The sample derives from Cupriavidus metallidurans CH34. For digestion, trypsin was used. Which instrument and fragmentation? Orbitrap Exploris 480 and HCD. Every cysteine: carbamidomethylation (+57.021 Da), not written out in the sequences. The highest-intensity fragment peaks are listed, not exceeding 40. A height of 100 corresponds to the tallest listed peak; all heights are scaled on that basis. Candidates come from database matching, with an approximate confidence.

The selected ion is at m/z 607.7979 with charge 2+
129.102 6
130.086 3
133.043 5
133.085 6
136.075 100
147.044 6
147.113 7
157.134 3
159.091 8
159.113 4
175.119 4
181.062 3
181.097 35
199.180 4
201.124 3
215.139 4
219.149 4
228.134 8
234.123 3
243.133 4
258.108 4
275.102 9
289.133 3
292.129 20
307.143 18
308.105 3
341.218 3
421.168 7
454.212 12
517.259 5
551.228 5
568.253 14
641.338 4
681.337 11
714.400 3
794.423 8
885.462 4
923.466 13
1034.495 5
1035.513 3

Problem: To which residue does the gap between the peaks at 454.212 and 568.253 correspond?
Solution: The match is asparagine (N): gap 114.041, residue mass 114.043.

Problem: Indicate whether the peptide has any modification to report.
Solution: None to report.

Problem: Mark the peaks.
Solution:
- 147.113: y1
- 307.143: y2
- 454.212: y3
- 568.253: y4
- 681.337: y5
- 794.423: y6
- 923.466: y7
- 292.129: b2
- 421.168: b3
- 129.102: y1-H2O
- 130.086: y1-NH3
- 289.133: y2-H2O
- 551.228: y4-NH3
- 1034.495: y8-NH3
- 517.259: y8-H2O++
- 275.102: b2-NH3
- 215.139: internal-EI-CO
- 228.134: internal-IN
- 243.133: internal-EI
- 258.108: internal-QE
- 308.105: internal-FC
- 341.218: internal-IIN
- 133.043: Imm-C(cam)
- 136.075: Imm-Y

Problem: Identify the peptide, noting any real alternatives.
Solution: YQEIINFCK (very high)

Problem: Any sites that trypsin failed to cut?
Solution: None.

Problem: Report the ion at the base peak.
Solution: m/z 136.075 is identified as Imm-Y, representing the immonium ion of tyrosine.

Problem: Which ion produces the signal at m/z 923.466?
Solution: m/z 923.466, ion y7, the last 7 residues (EIINFCK), charge 1+.